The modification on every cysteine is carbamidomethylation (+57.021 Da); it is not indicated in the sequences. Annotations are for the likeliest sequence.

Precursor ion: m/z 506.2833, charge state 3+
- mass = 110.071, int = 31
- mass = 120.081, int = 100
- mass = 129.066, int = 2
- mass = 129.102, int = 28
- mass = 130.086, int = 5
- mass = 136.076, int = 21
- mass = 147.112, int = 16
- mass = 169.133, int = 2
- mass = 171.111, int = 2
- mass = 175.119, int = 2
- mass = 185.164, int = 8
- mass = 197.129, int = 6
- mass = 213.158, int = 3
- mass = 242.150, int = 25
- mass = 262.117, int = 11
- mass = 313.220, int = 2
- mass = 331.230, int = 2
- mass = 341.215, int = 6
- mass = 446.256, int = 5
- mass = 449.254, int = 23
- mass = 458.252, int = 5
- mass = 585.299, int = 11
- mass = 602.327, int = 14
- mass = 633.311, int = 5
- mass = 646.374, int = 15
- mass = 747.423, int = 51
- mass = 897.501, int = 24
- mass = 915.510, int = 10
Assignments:
y1+ +K: 147.112
y3+ +AL: 331.230
y4+ +D: 446.256
y6+ +SL: 646.374
y7+ +T: 747.423
y9+ +PA: 915.510
y9++: 458.252
b2+ +AG: 129.066
b3+ +L: 242.150
b4+ +V: 341.215
b6+ +FN: 602.327
y1-H2O+: 129.102
y1-NH3+: 130.086
y3-H2O+: 313.220
y9-H2O+: 897.501
y9-H2O++: 449.254
b6-NH3+: 585.299
internal GL: 171.111
internal LV-CO: 185.164
internal LV: 213.158
internal FN: 262.117
imm. F: 120.081
Candidates, best first:
  AGLVFNPATSLDALK (confidence 0.99)
Mods: none | Monoisotopic mass: 1515.8297 Da | Measured neutral mass: 1515.828 Da | Stretches of unproven order: A1-G2, F5-N6, P7-A8, S10-L11, A13-L14

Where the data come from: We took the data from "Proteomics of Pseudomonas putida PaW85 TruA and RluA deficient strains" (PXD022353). Biological source: Pseudomonas putida KT2440. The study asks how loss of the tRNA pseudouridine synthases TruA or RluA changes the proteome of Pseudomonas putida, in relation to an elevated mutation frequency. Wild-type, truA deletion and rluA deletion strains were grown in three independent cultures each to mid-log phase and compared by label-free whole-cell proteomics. Experimental condition: strain: PaW85 (KT2440 isogenic); material: whole cells; genotype: wild type; medium: M9 glucose + casamino acids; time: mid-log phase. The digesting enzyme was trypsin. Mass spectrometer: LTQ Orbitrap XL.